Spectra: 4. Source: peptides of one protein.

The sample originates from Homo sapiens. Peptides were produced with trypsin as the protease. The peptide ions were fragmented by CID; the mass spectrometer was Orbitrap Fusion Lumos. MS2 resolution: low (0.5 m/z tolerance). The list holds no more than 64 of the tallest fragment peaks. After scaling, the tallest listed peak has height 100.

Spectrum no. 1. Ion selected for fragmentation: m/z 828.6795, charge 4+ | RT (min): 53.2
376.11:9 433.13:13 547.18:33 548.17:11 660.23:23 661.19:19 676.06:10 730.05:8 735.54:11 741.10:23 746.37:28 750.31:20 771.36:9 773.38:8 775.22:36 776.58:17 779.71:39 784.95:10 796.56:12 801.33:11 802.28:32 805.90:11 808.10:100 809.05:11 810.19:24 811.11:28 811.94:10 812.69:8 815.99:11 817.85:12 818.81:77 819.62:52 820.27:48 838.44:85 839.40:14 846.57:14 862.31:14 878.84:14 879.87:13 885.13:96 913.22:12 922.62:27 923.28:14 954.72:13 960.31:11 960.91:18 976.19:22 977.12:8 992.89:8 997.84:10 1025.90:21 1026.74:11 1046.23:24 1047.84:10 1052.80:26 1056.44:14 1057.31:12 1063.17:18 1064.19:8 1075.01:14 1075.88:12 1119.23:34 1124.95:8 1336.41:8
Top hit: [+229.1629]-STSNGVNGEWGK[+229.1629]PPNQHSNSDINGK[+229.1629], very strong, 99%
Annotation:
376.11 y1
433.13 y2
547.18 y3
660.23 y4
862.31 y6
818.81 y13^2+
997.84 y14^2+
1025.90 y15^2+
1119.23 y16^2+
838.44 b12^2+
992.89 b15^2+
1056.44 b16^2+
1124.95 b17^2+
775.22 y5 or b6
846.57 y19^3+ or b20^3+
548.17 y3 iso1

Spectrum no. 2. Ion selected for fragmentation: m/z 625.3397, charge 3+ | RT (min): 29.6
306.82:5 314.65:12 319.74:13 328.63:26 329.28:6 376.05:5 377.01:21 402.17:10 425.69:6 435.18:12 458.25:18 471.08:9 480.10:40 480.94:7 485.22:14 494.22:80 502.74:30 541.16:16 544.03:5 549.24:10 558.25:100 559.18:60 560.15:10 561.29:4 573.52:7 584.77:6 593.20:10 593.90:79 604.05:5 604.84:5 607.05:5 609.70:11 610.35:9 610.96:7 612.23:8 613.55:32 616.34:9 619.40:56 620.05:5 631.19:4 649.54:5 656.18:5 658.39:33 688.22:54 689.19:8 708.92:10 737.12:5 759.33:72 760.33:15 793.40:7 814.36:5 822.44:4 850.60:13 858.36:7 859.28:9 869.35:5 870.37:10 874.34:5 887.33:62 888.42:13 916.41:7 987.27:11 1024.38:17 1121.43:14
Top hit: [+229.1629]-VETPPPHQAGTQLNR, very strong, 99%
Annotation:
402.17 y3
631.19 y5
688.22 y6
759.33 y7
887.33 y8
1024.38 y9
1121.43 y10
609.70 y11^2+
658.39 y12^2+
708.92 y13^2+
458.25 b2
656.18 b4
328.63 b4^2+
494.22 b7^2+
558.25 b8^2+
593.90 b9^2+
793.40 b13^2+
850.60 b14^2+
869.35 y8-H2O
435.18 y8-H2O^2+
541.16 b3-H2O
485.22 b7-H2O^2+
549.24 b8-H2O^2+
584.77 b9-H2O^2+
619.40 precursor-H2O^3+
689.19 y6 iso1
760.33 y7 iso1
888.42 y8 iso1

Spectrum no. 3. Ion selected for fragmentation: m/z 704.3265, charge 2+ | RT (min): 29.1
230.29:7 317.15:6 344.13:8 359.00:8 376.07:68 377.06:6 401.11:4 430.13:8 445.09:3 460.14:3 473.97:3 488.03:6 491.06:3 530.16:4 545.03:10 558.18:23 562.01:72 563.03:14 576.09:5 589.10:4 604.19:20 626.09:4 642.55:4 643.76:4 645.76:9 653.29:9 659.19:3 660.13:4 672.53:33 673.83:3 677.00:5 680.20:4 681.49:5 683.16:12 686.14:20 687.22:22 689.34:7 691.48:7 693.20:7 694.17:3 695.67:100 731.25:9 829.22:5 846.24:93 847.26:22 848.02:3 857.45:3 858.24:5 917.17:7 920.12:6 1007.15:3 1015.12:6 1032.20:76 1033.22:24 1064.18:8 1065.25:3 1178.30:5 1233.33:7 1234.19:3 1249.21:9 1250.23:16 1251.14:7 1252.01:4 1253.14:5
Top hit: [+229.1629]-NGSGWDADSNR, very strong, 99%
Annotation:
376.07 y3
491.06 y4
562.01 y5
677.00 y6
920.12 y8
1007.15 y9
1064.18 y10
344.13 b1
401.11 b2
488.03 b3
545.03 b4
731.25 b5
846.24 b6
917.17 b7
1032.20 b8
1233.33 b10
359.00 y3-NH3
473.97 y4-NH3
659.19 y6-H2O
660.13 y6-NH3
829.22 b6-NH3
1015.12 b8-NH3
460.14 a3
377.06 y3 iso1
563.03 y5 iso1
847.26 b6 iso1
1033.22 b8 iso1
1065.25 y10 iso1
1234.19 b10 iso1

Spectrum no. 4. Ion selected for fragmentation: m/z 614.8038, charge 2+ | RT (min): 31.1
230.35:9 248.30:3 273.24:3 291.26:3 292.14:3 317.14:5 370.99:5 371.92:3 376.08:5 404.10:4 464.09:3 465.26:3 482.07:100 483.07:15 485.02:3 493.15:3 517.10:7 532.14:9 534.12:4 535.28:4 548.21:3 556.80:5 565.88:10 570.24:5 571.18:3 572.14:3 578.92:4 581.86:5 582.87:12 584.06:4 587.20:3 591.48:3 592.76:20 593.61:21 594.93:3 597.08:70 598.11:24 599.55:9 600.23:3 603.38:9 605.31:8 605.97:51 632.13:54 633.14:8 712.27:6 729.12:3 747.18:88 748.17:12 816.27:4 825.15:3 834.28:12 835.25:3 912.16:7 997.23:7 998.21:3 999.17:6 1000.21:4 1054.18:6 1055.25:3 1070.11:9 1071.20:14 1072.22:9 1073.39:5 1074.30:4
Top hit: [+229.1629]-SSIDDSYGR, very strong, 99%
Annotation:
482.07 y4
597.08 y5
825.15 y7
912.16 y8
317.14 b1
404.10 b2
517.10 b3
632.13 b4
747.18 b5
834.28 b6
997.23 b7
464.09 y4-H2O
729.12 b5-H2O
816.27 b6-H2O
376.08 a2
605.97 precursor-H2O^2+
483.07 y4 iso1
598.11 y5 iso1
633.14 b4 iso1
748.17 b5 iso1
835.25 b6 iso1
998.21 b7 iso1

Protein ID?
Trinucleotide repeat-containing gene 6C protein (TNRC6C, Q9HCJ0).